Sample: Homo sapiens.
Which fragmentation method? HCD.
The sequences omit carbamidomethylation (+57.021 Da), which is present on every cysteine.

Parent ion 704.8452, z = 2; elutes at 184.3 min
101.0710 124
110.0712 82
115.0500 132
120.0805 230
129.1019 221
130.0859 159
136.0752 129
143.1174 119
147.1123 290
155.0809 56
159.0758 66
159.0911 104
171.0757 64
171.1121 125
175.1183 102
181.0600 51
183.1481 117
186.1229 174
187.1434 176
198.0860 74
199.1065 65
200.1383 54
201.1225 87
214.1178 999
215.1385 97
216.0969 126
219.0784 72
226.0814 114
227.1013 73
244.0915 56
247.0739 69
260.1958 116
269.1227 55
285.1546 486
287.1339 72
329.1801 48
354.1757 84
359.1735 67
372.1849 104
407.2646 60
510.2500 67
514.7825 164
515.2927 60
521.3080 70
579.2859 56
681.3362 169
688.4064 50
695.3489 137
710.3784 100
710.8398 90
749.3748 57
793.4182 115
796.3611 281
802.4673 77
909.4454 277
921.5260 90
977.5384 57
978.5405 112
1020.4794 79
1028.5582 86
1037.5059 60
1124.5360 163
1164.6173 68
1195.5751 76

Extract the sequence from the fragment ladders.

The precursor appears at m/z 704.8452 with charge 2+; its neutral mass is 1407.676 Da.

The y ladder begins at 19.018 (water plus a proton) and is read from the C-terminus:
y1 147.1123: +128.0945 = K
y2 260.1958: +113.0835 = L/I
y3 407.2646: +147.0688 = F
y4 521.3080: +114.0434 = N
y5 681.3362: +160.0282 = C(+57.02)
y6 796.3611: +115.0249 = D
y7 909.4454: +113.0843 = L/I
y8 1037.5059: +128.0605 = Q
y9 1124.5360: +87.0301 = S
y10 1195.5751: +71.0391 = A
Difference between MH+ and the last y ion: 213.11 = a gap (could be G + R, or N + V, in either order)

b series, N-terminal residue first, counted from a proton (1.007):
b(n) 115.0500: +114.0427 = a gap consistent with N, or G + G
b(n) 214.1178: +99.0678 = V
b(n) 285.1546: +71.0368 = A
b(n) 372.1849: +87.0303 = S

So far the sequence reads [114.0427 Da]VASQLDCNFLK, with masses in place of the unread parts. Mass does not tell L from I, so L stands for either.

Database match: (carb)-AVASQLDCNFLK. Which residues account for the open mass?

Gap 114.0427 -> (carb)-A (114.043)
Its calculated mass is 1407.682 Da, and the precursor gives 1407.676.

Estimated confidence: confident
Fragment ions: 147.11 is y1+ | 260.20 is y2+ | 407.26 is y3+ | 521.31 is y4+ | 681.34 is y5+ | 796.36 is y6+ | 909.45 is y7+ | 1037.51 is y8+ | 1124.54 is y9+ | 1195.58 is y10+ | 115.05 is b1+ | 214.12 is b2+ | 285.15 is b3+ | 372.18 is b4+ | 129.10 is y1-H2O+ | 130.09 is y1-NH3+ | 1020.48 is y8-NH3+ | 510.25 is y8-H2O++ | 354.18 is b4-H2O+ | 186.12 is a2+ | 143.12 is internal VA-CO | 159.08 is internal AS | 171.11 is internal VA | 198.09 is internal SQ-H2O | 216.10 is internal SQ | 269.12 is internal ASQ-H2O | 287.13 is internal ASQ | 329.18 is internal SQL | 101.07 is Q immonium | 120.08 is F immonium